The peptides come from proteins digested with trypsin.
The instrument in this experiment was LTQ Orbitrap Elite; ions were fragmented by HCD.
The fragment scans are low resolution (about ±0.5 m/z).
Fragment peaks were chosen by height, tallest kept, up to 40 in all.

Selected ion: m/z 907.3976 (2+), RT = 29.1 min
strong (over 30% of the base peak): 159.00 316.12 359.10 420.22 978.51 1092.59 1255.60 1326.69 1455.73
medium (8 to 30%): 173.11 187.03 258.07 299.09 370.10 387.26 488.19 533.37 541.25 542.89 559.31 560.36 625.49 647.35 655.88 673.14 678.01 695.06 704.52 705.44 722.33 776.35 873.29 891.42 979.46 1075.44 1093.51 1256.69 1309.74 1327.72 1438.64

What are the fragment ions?
159.00 [immonium W], 173.11 [b2], 359.10 [b3], 420.22 [y4], 488.19 [b4], 533.37 [y5], 541.25 [b5-18], 559.31 [b5], 560.36 [b5 13C], 647.35 [y6], 722.33 [b6], 776.35 [y7], 891.42 [y8], 978.51 [y9], 979.46 [y9 13C], 1075.44 [y10-17], 1092.59 [y10], 1093.51 [y10 13C], 1255.60 [y11], 1256.69 [y11 13C], 1326.69 [y12], 1327.72 [y12 13C], 1438.64 [y13-17], 1455.73 [y13]

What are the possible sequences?
TAWEAYNSDENISADK
Certainty: very strong
Runners-up: none

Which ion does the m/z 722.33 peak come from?
The peak at m/z 722.33 is assigned to b6, which represents the first 6 residues (TAWEAY), charge 1+.